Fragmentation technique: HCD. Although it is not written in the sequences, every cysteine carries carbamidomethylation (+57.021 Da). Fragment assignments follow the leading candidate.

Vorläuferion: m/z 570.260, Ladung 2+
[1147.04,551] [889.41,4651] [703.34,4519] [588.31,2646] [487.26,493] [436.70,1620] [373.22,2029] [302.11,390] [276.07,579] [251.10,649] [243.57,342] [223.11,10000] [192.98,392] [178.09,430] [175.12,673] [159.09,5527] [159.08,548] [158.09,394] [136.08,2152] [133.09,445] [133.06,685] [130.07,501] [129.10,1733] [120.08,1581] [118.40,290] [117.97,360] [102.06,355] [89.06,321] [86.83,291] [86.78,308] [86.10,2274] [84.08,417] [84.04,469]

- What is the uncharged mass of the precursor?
  1138.505 Da, i.e. (m/z − 1.00728) × 2.

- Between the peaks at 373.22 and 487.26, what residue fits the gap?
  It works out to 114.04, which fits asparagine (N) (residue mass 114.04).

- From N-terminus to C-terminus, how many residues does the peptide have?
  A total of 9 residues.

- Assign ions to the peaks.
  175.12: y1 +R, 373.22: y3 +PT, 487.26: y4 +N, 588.31: y5 +T, 703.34: y6 +D, 889.41: y7 +W, 251.10: b2 +SY, 158.09: y1-NH3, 436.70: y7-NH3++, 223.11: a2, 302.11: WD internal, 136.08: imm Y, 159.09: imm W

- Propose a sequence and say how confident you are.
    SYWDTNPTR | very high

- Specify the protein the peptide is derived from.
  Thrombospondin-1 (THBS1, P07996), residues 1046 to 1054.

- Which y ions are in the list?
  y1, y3, y4, y5, y6 and y7.